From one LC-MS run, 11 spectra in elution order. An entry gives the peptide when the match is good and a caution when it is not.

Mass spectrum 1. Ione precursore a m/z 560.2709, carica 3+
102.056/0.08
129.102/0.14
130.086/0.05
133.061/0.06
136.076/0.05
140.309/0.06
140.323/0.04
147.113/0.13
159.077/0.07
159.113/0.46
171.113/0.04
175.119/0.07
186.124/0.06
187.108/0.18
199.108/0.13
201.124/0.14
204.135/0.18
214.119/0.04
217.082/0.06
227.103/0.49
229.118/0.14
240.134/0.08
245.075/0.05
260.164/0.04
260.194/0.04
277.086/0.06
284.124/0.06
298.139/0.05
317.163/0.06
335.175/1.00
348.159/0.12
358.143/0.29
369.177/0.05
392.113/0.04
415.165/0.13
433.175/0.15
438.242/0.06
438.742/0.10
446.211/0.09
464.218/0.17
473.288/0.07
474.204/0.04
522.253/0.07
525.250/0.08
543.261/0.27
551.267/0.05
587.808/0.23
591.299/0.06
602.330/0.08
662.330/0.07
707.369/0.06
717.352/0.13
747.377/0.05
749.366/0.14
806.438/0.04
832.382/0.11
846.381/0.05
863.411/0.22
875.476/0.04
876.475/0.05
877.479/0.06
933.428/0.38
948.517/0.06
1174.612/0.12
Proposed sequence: IDEM[Oxidation]PEAAVK[Carbamidomethyl]SSSNK
ID confidence: possible
Marked peaks: y1 at 147.113 | y5 at 522.253 | y6 at 707.369 | y7 at 806.438 | y8 at 877.479 | y9 at 948.517 | y11 at 1174.612 | y11++ at 587.808 | b2 at 229.118 | y1-H2O at 129.102 | y1-NH3 at 130.086 | a2 at 201.124 | imm. E at 102.056

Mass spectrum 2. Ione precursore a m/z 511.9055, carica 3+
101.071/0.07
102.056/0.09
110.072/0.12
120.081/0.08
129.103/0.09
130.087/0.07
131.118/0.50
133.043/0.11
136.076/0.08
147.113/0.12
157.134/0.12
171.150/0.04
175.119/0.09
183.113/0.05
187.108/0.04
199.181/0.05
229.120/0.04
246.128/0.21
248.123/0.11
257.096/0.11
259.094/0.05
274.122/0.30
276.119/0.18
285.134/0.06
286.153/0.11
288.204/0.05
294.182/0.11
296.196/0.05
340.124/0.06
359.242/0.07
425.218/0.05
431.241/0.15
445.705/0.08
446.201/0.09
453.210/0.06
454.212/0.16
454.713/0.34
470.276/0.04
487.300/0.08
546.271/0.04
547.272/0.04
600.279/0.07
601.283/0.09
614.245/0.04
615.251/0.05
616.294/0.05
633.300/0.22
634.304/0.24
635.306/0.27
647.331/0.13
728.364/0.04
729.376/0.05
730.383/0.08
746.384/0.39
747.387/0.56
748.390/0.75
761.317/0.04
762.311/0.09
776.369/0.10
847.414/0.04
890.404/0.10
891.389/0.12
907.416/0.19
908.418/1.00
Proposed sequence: LDEAQEAEC[Carbamidomethyl]QALR as its M+1 isotope
ID confidence: probable
Formula: C61H101N19O25S
Calculated monoisotopic mass: 1531.6937 Da
Marked peaks: y1 at 175.119 | y2 at 288.204 | y3 at 359.242 | y4 at 487.300 | y5 at 647.331 | y6 at 776.369 | y7 at 847.414 | b2 at 229.120 | y4-NH3 at 470.276 | imm. Q at 101.071 | imm. E at 102.056 | imm. C(cam) at 133.043

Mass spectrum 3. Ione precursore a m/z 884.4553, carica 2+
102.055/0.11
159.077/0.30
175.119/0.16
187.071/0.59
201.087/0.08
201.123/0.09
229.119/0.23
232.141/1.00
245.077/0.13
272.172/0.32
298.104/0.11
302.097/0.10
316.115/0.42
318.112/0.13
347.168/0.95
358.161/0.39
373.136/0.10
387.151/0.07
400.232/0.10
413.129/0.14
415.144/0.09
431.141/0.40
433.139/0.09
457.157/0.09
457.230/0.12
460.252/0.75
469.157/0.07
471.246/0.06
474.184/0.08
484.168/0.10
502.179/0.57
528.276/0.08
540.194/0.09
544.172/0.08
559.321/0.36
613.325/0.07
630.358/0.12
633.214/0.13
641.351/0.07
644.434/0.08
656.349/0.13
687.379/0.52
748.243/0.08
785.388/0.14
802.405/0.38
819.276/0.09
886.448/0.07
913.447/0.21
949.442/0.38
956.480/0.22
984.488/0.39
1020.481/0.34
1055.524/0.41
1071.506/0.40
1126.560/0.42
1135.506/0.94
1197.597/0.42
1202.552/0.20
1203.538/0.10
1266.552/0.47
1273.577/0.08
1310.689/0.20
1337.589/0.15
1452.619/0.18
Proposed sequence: VEEVLAAAAQEQQQPR as its M+1 isotope
ID confidence: confident
Formula: C74H123N23O27
Calculated monoisotopic mass: 1765.8959 Da
From protein: Ribosome biogenesis regulatory protein (RRS1, A0A8V0XK68)
Taxon: Gallus gallus
Marked peaks: y1 at 175.119 | y2 at 272.172 | y3 at 400.232 | y5 at 656.349 | y6 at 785.388 | y7 at 913.447 | y8 at 984.488 | y9 at 1055.524 | y10 at 1126.560 | y11 at 1197.597 | y12 at 1310.689 | b2 at 229.119 | b3 at 358.161 | b4 at 457.230 | b6 at 641.351 | a2 at 201.123 | int(EEVL) at 471.246 | imm. E at 102.055

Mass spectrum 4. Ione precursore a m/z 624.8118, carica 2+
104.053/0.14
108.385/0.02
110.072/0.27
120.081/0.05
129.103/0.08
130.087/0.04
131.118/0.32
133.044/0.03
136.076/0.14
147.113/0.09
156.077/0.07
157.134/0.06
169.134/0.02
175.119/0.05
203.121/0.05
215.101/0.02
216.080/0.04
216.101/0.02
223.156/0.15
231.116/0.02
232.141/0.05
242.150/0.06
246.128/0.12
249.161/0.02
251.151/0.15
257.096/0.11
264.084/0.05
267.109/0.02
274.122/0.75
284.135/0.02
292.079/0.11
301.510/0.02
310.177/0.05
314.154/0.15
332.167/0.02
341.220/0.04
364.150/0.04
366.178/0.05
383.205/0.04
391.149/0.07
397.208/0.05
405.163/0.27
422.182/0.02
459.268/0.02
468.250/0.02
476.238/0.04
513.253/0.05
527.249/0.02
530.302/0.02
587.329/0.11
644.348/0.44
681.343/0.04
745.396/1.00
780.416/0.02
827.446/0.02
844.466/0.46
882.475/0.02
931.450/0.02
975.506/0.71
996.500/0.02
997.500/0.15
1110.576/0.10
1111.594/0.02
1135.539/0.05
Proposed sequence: LC[Carbamidomethyl]MVTGGANLGR
ID confidence: confident
Formula: C50H89N17O16S2
Calculated monoisotopic mass: 1247.6115 Da
Mass error: -1.9 ppm
Marked peaks: y1 at 175.119 | y2 at 232.141 | y4 at 459.268 | y5 at 530.302 | y6 at 587.329 | y7 at 644.348 | y8 at 745.396 | y9 at 844.466 | y10 at 975.506 | y11 at 1135.539 | b2 at 274.122 | b3 at 405.163 | y9-NH3 at 827.446 | a2 at 246.128 | int(MV-CO) at 203.121 | int(TGG) at 216.101 | int(MV) at 231.116 | int(C[Carbamidomethyl]M-CO) at 264.084 | int(C[Carbamidomethyl]M) at 292.079 | int(MVT-H2O) at 314.154 | int(MVT) at 332.167 | int(C[Carbamidomethyl]MV) at 391.149 | imm. M at 104.053 | imm. C(cam) at 133.044

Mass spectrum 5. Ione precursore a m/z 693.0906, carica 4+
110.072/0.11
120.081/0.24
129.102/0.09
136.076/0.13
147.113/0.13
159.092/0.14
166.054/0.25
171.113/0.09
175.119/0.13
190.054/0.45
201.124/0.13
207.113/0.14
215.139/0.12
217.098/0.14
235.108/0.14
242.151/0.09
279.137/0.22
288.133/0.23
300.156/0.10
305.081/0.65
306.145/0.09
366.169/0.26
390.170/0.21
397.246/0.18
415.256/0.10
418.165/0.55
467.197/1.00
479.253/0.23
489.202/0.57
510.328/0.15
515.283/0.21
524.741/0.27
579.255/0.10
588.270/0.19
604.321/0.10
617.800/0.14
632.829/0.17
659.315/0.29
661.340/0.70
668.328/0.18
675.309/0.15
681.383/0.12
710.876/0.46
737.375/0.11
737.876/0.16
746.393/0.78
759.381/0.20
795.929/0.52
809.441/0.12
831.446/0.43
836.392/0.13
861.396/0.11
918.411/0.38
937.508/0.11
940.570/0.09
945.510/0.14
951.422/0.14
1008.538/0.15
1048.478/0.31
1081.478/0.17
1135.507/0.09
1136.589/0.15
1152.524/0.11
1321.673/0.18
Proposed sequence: no confident match

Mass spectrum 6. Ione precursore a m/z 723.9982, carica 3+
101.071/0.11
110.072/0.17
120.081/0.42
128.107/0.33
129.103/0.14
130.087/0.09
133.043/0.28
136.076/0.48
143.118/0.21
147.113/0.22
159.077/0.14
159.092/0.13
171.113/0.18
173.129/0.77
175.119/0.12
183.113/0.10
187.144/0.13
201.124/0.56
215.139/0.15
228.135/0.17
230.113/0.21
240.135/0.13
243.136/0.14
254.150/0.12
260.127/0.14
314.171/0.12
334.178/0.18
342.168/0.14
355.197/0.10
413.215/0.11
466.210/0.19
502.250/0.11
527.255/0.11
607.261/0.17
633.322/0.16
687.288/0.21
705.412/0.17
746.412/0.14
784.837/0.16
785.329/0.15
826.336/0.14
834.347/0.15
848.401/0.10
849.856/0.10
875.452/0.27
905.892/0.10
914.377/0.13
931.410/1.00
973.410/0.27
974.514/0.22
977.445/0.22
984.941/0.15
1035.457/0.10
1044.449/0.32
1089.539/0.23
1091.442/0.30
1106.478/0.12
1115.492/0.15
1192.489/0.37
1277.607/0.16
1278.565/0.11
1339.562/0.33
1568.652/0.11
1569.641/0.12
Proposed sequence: VTGTLETQFTC[Carbamidomethyl]PFC[Carbamidomethyl]NHEK as its M+1 isotope
ID confidence: confident
Formula: C93H141N25O31S2
Calculated monoisotopic mass: 2167.9667 Da
From protein: Transcription elongation factor 1 homolog (ELOF1, A0A8V0XIL4)
Taxon: Gallus gallus
Marked peaks: y1 at 147.113 | y3 at 413.215 | y4 at 527.255 | y5 at 687.288 | y7 at 931.410 | y7++ at 466.210 | y8 at 1091.442 | y9 at 1192.489 | y10 at 1339.562 | y12 at 1568.652 | y12++ at 784.837 | y14++ at 905.892 | y16++ at 984.941 | y17++ at 1035.457 | b2 at 201.124 | y1-H2O at 129.103 | y1-NH3 at 130.087 | y7-NH3 at 914.377 | b2-H2O at 183.113 | b3-H2O at 240.135 | a2 at 173.129 | int(TG) at 159.077 | int(TL-CO) at 187.144 | int(TL) at 215.139 | int(TQ) at 230.113 | int(LE) at 243.136 | int(TGT) at 260.127 | imm. Q at 101.071 | imm. H at 110.072 | imm. F at 120.081 | imm. C(cam) at 133.043

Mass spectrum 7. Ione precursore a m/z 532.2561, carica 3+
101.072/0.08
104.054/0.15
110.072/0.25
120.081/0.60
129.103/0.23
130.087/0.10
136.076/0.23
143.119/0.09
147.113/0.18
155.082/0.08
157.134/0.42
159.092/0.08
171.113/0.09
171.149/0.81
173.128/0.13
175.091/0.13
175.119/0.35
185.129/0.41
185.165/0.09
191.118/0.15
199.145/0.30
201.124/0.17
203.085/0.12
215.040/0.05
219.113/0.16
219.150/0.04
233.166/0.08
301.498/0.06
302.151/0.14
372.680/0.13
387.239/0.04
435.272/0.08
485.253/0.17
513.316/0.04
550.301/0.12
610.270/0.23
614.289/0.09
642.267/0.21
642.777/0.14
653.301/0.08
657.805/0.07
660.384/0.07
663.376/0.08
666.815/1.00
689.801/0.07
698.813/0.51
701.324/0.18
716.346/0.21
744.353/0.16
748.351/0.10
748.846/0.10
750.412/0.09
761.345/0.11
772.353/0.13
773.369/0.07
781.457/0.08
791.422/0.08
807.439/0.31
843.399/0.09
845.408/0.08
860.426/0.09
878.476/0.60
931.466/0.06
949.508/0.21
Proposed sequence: VVIGM[Oxidation]DVAASEFYR, carrying a sodium ion in place of a proton (+21.982 Da) at an undetermined site
ID confidence: probable
Marked peaks: y1 at 175.119 | y3 at 485.253 | y4 at 614.289 | y5 at 701.324 | y6 at 772.353 | y7 at 843.399 | y11++ at 642.267 | y12++ at 698.813 | y13++ at 748.351 | b2 at 199.145 | b6 at 653.301 | y11-CH4SO++ at 610.270 | y12-CH4SO++ at 666.815 | y12-H2O++ at 689.801 | y13-CH4SO++ at 716.346 | a2 at 171.149 | imm. M at 104.054 | imm. F at 120.081 | imm. Y at 136.076 | y13++ isotope at 748.846

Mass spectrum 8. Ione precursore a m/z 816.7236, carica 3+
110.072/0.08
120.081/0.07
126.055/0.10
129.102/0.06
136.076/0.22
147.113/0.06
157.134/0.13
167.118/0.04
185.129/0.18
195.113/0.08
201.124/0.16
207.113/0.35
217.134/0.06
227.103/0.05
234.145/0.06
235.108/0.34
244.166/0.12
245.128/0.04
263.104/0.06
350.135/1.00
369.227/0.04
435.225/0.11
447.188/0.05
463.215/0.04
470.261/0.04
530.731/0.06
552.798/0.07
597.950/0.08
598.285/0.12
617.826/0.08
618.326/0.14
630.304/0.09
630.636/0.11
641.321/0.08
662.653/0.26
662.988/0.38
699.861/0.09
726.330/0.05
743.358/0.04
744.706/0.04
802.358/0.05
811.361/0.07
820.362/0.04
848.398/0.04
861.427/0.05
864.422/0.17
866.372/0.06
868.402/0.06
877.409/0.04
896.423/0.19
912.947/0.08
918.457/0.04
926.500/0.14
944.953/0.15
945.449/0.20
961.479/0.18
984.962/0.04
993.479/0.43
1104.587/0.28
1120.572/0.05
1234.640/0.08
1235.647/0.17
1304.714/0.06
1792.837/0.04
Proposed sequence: SFDIPPPPM[Oxidation]QSDH[Carbamidomethyl]PFFSTISK
ID confidence: possible
Marked peaks: y1 at 147.113 | y2 at 234.145 | y8 at 926.500 | y9 at 1120.572 | y15++ at 896.423 | y16++ at 944.953 | y17++ at 993.479 | b2 at 235.108 | b3 at 350.135 | b4 at 463.215 | y1-H2O at 129.102 | y15-CH4SO++ at 864.422 | y16-CH4SO++ at 912.947 | y17-CH4SO++ at 961.479 | y17-NH3++ at 984.962 | a2 at 207.113 | a4 at 435.225 | imm. H at 110.072 | imm. F at 120.081 | y16++ isotope at 945.449

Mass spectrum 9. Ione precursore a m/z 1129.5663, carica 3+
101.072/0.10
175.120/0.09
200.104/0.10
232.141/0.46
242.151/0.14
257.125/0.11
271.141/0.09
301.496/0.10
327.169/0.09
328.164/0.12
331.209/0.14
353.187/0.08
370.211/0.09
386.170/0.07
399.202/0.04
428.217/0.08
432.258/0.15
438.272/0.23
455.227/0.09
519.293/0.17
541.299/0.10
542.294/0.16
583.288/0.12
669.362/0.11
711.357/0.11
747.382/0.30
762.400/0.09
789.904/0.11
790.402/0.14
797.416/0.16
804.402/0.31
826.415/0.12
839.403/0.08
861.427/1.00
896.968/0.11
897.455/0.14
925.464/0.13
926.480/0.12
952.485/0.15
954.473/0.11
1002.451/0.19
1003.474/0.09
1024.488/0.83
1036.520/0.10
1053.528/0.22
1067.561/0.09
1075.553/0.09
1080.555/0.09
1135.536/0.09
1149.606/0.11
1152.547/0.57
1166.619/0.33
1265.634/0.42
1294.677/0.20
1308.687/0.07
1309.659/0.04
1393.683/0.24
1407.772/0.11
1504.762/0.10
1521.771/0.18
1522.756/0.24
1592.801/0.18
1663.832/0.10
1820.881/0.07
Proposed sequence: ITPTQQQQQIQLDAQ[Deamidated]AAQQLQYGGPMSTVGR as its M+1 isotope
ID confidence: possible
Other candidates: ITPTQQQQQIQLDAQAAQQLQYGGPMSTVGR as its M+2 isotope [unlikely]
The extra dalton could be deamidation or an isotope peak.
From protein: Toll-interacting protein (TOLLIP, Q5ZK05)
Taxon: Gallus gallus
Marked peaks for the leading candidate: y1 at 175.120 | y2 at 232.141 | y3 at 331.209 | y4 at 432.258 | y5 at 519.293 | y7 at 747.382 | y8 at 804.402 | y9 at 861.427 | y10 at 1024.488 | y11 at 1152.547 | y12 at 1265.634 | y13 at 1393.683 | y14 at 1521.771 | y15 at 1592.801 | y16 at 1663.832 | b5 at 541.299 | b6 at 669.362 | b7 at 797.416 | b8 at 925.464 | b9 at 1053.528 | b10 at 1166.619 | b11 at 1294.677 | b12 at 1407.772 | y11-NH3 at 1135.536 | b9-NH3 at 1036.520 | b10-NH3 at 1149.606 | b13-H2O at 1504.762 | int(AQ) at 200.104 | int(QI) at 242.151 | int(QQ) at 257.125 | int(AAQ) at 271.141 | int(PTQ) at 327.169 | int(AQQ) at 328.164 | int(QQI) at 370.211 | int(AAQQ) at 399.202 | int(TPTQ) at 428.217 | int(PTQQ) at 455.227 | int(PTQQQ) at 583.288 | imm. Q at 101.072

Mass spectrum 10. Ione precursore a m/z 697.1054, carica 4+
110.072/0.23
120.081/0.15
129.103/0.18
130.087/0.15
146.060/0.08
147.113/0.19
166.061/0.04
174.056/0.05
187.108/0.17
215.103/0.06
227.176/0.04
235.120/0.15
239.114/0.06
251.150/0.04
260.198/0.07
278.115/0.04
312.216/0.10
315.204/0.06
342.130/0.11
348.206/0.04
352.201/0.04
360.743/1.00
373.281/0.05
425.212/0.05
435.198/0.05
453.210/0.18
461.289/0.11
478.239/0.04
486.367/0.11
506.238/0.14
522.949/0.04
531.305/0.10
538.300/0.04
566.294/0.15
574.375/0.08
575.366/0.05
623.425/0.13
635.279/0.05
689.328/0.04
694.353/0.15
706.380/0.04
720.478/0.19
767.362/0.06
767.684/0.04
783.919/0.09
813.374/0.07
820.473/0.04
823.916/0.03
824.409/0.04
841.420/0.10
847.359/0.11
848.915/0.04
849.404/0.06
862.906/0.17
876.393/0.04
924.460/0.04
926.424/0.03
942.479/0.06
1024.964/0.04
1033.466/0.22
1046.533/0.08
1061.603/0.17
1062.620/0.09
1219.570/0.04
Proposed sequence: DVTHIQFTSW[Trp->Kynurenin]PDHGVPEDPHLLLK
ID confidence: probable
Formula: C127H189N33O38
Calculated monoisotopic mass: 2784.3871 Da
Mass error: +1.9 ppm
Marked peaks: y1 at 147.113 | y2 at 260.198 | y3 at 373.281 | y4 at 486.367 | y5 at 623.425 | y5++ at 312.216 | y6 at 720.478 | y6++ at 360.743 | y9 at 1061.603 | y9++ at 531.305 | y14++ at 783.919 | y14+++ at 522.949 | y18++ at 1046.533 | b2 at 215.103 | b4 at 453.210 | b5 at 566.294 | b6 at 694.353 | b7 at 841.420 | b10 at 1219.570 | b14++ at 813.374 | b15++ at 862.906 | b18++ at 1033.466 | y1-H2O at 129.103 | y1-NH3 at 130.087 | b4-H2O at 435.198 | b8-H2O at 924.460 | b18-NH3++ at 1024.964 | a2 at 187.108 | a4 at 425.212 | a5 at 538.300 | int(LL) at 227.176 | int(PH) at 235.120 | int(TH) at 239.114 | int(HI) at 251.150 | int(SW[Trp->Kynurenin]) at 278.115 | int(PED) at 342.130 | int(PHL) at 348.206 | int(THI) at 352.201 | int(PHLL) at 461.289 | int(PDHGV) at 506.238 | int(PHLLL) at 574.375 | int(PEDPHL) at 689.328 | imm. H at 110.072 | imm. F at 120.081

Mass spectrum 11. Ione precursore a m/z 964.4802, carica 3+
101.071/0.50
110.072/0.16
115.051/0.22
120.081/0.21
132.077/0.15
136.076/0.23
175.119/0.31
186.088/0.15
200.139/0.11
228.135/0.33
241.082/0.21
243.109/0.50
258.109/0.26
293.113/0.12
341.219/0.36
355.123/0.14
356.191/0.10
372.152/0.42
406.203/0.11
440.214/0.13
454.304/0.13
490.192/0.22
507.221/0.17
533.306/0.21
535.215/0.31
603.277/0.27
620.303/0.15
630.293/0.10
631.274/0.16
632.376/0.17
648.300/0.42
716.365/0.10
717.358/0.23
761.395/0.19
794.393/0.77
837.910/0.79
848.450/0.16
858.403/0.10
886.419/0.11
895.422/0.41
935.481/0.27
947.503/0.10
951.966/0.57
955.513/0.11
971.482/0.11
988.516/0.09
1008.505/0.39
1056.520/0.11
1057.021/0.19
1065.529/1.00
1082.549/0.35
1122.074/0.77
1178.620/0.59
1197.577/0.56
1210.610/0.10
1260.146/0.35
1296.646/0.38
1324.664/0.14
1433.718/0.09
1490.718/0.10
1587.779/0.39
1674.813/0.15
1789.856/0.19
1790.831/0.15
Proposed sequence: GGQEYLINLIDSPGHVDFSSEVSTAVR as its M+1 isotope
ID confidence: confident
Formula: C126H196N34O44
Calculated monoisotopic mass: 2889.4145 Da
From protein: Elongation factor-like GTPase 1 (EFL1, F1NZK8)
Taxon: Gallus gallus
Marked peaks: y1 at 175.119 | y5 at 533.306 | y6 at 632.376 | y8 at 848.450 | y9 at 935.481 | y10 at 1082.549 | y11 at 1197.577 | y12 at 1296.646 | y13 at 1433.718 | y13++ at 717.358 | y14 at 1490.718 | y15 at 1587.779 | y15++ at 794.393 | y16 at 1674.813 | y16++ at 837.910 | y17++ at 895.422 | y18++ at 951.966 | y19++ at 1008.505 | y21++ at 1122.074 | y22++ at 1178.620 | y23++ at 1260.146 | y24++ at 1324.664 | b2 at 115.051 | b3 at 243.109 | b4 at 372.152 | b5 at 535.215 | b6 at 648.300 | b9 at 988.516 | y17-H2O++ at 886.419 | y20-NH3++ at 1057.021 | b4-NH3 at 355.123 | b6-H2O at 630.293 | b6-NH3 at 631.274 | b8-NH3 at 858.403 | b9-NH3 at 971.482 | a5 at 507.221 | a6 at 620.303 | int(GQ) at 186.088 | int(IN-CO) at 200.139 | int(IN) at 228.135 | int(QE) at 258.109 | int(EY) at 293.113 | int(LIN) at 341.219 | int(LINL) at 454.304 | imm. Q at 101.071 | imm. H at 110.072 | imm. F at 120.081 | imm. Y at 136.076

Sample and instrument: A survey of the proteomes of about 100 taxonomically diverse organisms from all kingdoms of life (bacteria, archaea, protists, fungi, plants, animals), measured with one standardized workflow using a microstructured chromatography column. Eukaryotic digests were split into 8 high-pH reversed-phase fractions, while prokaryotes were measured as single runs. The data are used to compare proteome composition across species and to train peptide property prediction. Sample conditions: organism: Gallus gallus; fraction: high-pH fraction 7. Proteins were cut into peptides with trypsin. Peptides were fragmented with HCD and the spectra were recorded on Q Exactive.